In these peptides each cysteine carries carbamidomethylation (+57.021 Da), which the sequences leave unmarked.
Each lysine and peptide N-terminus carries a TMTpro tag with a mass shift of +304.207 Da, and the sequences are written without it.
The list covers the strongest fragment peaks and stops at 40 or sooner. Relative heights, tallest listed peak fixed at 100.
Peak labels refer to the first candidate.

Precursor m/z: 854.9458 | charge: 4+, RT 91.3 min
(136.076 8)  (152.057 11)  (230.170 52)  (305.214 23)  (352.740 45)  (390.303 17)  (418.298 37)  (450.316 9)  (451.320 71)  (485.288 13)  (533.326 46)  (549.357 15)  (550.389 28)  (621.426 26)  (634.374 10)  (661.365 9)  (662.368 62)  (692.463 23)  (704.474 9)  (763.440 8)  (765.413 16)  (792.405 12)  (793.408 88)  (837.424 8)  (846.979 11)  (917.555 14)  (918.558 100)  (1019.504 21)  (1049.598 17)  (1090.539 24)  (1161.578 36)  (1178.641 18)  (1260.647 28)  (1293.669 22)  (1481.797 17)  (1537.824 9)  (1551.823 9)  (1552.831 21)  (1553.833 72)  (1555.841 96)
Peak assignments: 451.320 y1, 704.474 y3, 352.740 y3^2+, 837.424 b13^2+, 136.076 imm. Y, 305.214 intact tag
Peptide call: ERVPEAQTGQASDYGLFLSDEDPRK
Probability: 60%
Observed mass: 3415.754 Da

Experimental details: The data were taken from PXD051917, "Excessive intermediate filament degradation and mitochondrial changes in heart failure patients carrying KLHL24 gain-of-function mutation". This one is from Homo sapiens. Protein cleavage by trypsin. The measurements used Orbitrap Exploris 480 as the mass spectrometer and HCD for fragmentation.